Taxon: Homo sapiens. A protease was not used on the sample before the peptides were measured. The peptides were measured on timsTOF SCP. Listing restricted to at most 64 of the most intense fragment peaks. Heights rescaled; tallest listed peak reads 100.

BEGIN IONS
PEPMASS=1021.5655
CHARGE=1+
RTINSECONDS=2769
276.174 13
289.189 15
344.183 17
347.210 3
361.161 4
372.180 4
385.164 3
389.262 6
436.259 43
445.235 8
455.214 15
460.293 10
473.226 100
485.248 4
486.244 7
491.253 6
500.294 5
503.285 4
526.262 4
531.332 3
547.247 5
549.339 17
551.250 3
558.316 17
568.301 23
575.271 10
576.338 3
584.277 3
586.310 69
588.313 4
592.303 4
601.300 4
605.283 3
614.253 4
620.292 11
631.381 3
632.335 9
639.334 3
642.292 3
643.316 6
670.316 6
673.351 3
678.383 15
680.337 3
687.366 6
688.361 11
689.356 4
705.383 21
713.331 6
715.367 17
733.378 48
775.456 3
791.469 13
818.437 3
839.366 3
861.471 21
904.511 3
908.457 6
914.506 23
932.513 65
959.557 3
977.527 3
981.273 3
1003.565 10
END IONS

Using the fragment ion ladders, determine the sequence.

A neutral mass of 1020.558 Da follows from the precursor at m/z 1021.5655 with charge 1+.

y ladder as read from the C-terminus, with water plus a proton (19.018) as the base:
y? 289.189: +270.171 = an open gap
y? 436.259: +147.070 = F
y? 549.339: +113.080 = L/I
y? 678.383: +129.044 = E
y? 791.469: +113.086 = L/I
Remaining mass between the last y ion and MH+: 230.10 = possibly E + T, or M + V (order not shown)

b ladder from the N-terminus, baseline proton = 1.007:
b? 344.183: +343.176 = an open gap
b? 473.226: +129.043 = E
b? 586.310: +113.084 = L/I
b? 733.378: +147.068 = F
b? 861.471: +128.093 = K
b? 932.513: +71.042 = A
Last b ion to whole peptide (MH+, less water): 71.04 = A

Putting the steps together: [230.10]LELFKAA. This is not a full sequence. Mass does not tell L from I, so L stands for either.

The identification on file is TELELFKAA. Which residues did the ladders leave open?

230.10 Da is TE, whose residues add up to 230.090.
Whole peptide: calculated 1020.549 Da, measured 1020.558.

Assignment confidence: secure
Labelled peaks: 276.174 [internal-FK], 289.189 [y3], 344.183 [b3], 347.210 [internal-FKA], 372.180 [internal-ELE], 389.262 [internal-LFK], 436.259 [y4], 445.235 [a4], 455.214 [b4-H2O], 460.293 [internal-LFKA], 473.226 [b4], 503.285 [internal-LELF], 549.339 [y5], 558.316 [a5], 568.301 [b5-H2O], 586.310 [b5], 678.383 [y6], 705.383 [a6], 715.367 [b6-H2O], 733.378 [b6], 791.469 [y7], 861.471 [b7], 904.511 [a8], 914.506 [b8-H2O], 932.513 [b8]